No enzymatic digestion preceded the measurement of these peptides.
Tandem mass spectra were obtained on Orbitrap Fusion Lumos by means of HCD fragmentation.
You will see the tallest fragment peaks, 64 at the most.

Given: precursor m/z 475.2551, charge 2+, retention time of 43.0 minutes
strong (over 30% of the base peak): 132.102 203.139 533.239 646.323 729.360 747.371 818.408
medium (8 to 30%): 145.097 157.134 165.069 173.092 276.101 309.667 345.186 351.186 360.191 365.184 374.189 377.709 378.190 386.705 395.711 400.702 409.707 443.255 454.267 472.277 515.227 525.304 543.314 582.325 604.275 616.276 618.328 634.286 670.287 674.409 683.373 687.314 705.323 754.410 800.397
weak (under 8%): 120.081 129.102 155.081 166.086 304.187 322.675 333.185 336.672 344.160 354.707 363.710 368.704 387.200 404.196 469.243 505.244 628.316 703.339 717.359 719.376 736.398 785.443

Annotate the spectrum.
y1+ +L (132.10), y2+ +A (203.14), y3+ +T (304.19), y6+ +KEI (674.41), b2+ +M(+15.99)Q (276.10), b3+ +K (404.20), b4+ +E (533.24), b5+ +I (646.32), b6+ +T (747.37), b6++ (374.19), b7+ +A (818.41), b7++ (409.71), y7-NH3+ (785.44), b4-CH4SO+ (469.24), b4-H2O+ (515.23), b5-CH4SO+ (582.33), b5-H2O+ (628.32), b6-CH4SO+ (683.37), b6-H2O+ (729.36), b6-H2O++ (365.18), b7-CH4SO+ (754.41), b7-H2O+ (800.40), b7-H2O++ (400.70), a4+ (505.24), a5+ (618.33), a6+ (719.38), precursor-CH4SO++ (443.26), TA-CO internal (145.10), TA-H2O internal (155.08), TA internal (173.09), KEIT internal (472.28)

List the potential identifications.
M(+15.99)QKEITAL 99%